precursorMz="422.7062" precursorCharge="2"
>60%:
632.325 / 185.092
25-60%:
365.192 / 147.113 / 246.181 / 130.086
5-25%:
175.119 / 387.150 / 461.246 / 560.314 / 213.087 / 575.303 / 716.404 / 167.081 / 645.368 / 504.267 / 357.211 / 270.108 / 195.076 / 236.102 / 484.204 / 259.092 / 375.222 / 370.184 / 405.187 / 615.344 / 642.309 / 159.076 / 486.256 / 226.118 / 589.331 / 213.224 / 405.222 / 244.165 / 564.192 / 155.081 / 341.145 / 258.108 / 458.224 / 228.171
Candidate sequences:
1. DPGAEEVK [0.99]
Modified residues: none | Formula: C35H57N9O15 | Calculated mass: 843.3974 Da | Precursor mass error: +0.5 ppm | Share of listed intensity explained: 71% | Bond coverage: 7 of 7 | Protein: Mediator of DNA damage checkpoint protein 1 (Mdc1, Q5PSV9) | Residues: 417-424 | Organism: Mus musculus
Marked peaks: y1-17 = 130.09, y1 = 147.11, PG internal = 155.08, a2 = 185.09, b2-18 = 195.08, b2 = 213.09, PGA internal = 226.12, y2-18 = 228.17, y2 = 246.18, GAE internal = 258.11, EE internal = 259.09, b3 = 270.11, b4 = 341.15, y3-18 = 357.21, y7^2+ = 365.19, y3 = 375.22, GAEE internal = 387.15, PGAEE internal = 484.20, y4-18 = 486.26, y4 = 504.27, y5 = 575.30, y6 = 632.33

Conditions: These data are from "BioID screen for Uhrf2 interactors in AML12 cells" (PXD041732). The sample is from Mus musculus. Recorded for this sample: strain: AML12; material: hepatocyte cell line cells; genotype: doxycycline-inducible Uhrf2-BioID; treatment: doxycycline + MG-132; dose: doxycycline 10 ug/ml, MG-132 5 uM; medium: DMEM, 10% FBS, 1% penicillin/streptomycin, 50 uM biotin; extract: streptavidin pull-down of biotinylated proteins. The digesting enzyme was trypsin. The instrument used was Q Exactive HF.